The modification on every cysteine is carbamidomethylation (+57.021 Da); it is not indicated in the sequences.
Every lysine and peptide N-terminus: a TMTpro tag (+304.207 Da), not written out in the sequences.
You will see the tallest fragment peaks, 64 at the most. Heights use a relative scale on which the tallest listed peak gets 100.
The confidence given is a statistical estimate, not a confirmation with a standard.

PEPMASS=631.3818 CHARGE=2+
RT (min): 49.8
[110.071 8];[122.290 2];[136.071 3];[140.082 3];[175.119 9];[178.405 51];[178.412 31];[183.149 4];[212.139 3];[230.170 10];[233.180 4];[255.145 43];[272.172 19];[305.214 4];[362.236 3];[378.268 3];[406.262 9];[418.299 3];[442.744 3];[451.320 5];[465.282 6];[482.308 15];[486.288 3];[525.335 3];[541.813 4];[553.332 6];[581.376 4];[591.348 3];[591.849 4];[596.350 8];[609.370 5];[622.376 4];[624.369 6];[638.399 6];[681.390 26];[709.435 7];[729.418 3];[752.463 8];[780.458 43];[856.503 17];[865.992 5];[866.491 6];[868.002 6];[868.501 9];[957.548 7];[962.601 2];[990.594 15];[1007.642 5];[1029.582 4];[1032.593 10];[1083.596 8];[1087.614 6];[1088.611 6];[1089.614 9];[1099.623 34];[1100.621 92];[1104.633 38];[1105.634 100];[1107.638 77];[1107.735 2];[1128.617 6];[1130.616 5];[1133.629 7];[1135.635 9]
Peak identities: 780.46 = b5, 255.15 = y2-NH3, 681.39 = b4, 272.17 = y2, 856.50 = y8, 482.31 = y4, 990.59 = b7, 175.12 = y1, 406.26 = b1, 752.46 = a5, 709.44 = y7, 638.40 = y6, 624.37 = b3, 465.28 = y4-NH3, 553.33 = b2, 305.21 = whole tag, 581.38 = y5, 622.38 = precursor-H2O++, 378.27 = a1, 525.34 = a2, 962.60 = a7
Peptide: TFAGVPIPR
Posterior probability: 0.99
Molecular formula: C53[13C]7H97N13[15N]2O14
Calculated mass: 1260.7515 Da
Precursor error: -1.9 ppm
Order taken from the database: P6-I7

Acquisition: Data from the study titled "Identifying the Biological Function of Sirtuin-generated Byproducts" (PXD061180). Species: Homo sapiens. Sample details: strain: HCT116; material: cell lysate; extract: soluble fraction after 48-58 °C heat gradient; multiplexed treatments: water control, O-acetyl-ADP-ribose, ADP-ribose, nicotinamide, NAD, AMP (1 mM each). Protease for the digest: trypsin. Measured on Orbitrap Fusion Lumos (HCD).